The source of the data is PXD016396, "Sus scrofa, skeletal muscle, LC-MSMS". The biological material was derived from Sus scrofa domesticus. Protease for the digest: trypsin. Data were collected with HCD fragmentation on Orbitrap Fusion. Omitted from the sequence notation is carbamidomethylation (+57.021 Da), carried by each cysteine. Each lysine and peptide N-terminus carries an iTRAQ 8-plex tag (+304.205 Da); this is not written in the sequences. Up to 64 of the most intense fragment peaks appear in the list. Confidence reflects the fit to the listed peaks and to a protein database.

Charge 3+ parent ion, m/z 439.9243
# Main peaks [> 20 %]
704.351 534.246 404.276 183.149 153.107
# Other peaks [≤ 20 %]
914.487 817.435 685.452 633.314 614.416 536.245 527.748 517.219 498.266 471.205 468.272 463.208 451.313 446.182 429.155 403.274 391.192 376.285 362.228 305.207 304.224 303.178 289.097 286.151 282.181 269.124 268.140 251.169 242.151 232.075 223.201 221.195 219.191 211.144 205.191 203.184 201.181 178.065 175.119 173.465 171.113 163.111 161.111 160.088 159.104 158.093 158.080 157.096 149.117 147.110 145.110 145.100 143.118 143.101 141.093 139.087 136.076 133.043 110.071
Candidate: VPLAVACQR (high)
Modifications: only the fixed ones
Elemental formula: C50[13C]7H100N17[15N]O15S
Mass error: -2.3 ppm
Explained intensity: 44%
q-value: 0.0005
Precursor neutral mass: 1316.751 Da
Labelled peaks:
y1: 175.12
y2: 303.18
y3: 463.21
y4: 534.25
y5: 633.31
y6: 704.35
y7: 817.44
y8: 914.49
b3: 614.42
b4: 685.45
y1-NH3: 158.09
y2-NH3: 286.15
y3-NH3: 446.18
y4-NH3: 517.22
a1: 376.29
internal AV-CO: 143.12
internal AV: 171.11
internal PL-CO: 183.15
internal PL: 211.14
internal AC: 232.08
internal AVA: 242.15
internal PLA: 282.18
internal CQ: 289.10
immonium C(cam): 133.04